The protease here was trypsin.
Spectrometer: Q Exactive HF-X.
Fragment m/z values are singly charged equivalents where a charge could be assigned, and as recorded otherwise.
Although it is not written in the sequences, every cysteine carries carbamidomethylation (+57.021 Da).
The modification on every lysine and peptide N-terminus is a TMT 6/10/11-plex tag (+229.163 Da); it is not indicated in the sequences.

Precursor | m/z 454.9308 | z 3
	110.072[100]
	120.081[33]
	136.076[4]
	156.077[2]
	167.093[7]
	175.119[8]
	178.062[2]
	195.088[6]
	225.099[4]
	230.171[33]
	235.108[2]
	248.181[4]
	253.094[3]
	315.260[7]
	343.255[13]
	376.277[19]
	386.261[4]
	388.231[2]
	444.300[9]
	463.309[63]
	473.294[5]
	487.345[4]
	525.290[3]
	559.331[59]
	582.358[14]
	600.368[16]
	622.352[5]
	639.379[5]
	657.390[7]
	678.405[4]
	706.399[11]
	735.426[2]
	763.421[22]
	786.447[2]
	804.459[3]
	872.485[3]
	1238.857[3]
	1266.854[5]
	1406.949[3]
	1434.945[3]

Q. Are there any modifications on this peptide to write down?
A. No modifications to list.

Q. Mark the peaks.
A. y1 376.277 | y2 463.309 | y3 600.368 | y4 657.390 | y5 804.459 | b1 343.255 | b2 444.300 | b3 559.331 | b4 706.399 | b5 763.421 | y3-H2O 582.358 | y4-H2O 639.379 | y5-H2O 786.447 | a1 315.260 | a4 678.405 | a5 735.426 | internal GH-CO 167.093 | internal GH 195.088 | internal HS 225.099 | immonium H 110.072 | immonium F 120.081 | whole tag 230.171

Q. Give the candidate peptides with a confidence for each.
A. ITDFGHSK
Confidence: very strong
Runners-up: n/a

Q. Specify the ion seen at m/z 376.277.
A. m/z 376.277 corresponds to y1, i.e. the last residue (K), charge 1+.

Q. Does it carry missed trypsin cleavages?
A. Count: 0.

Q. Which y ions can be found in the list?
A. y1, y2, y3, y4 and y5.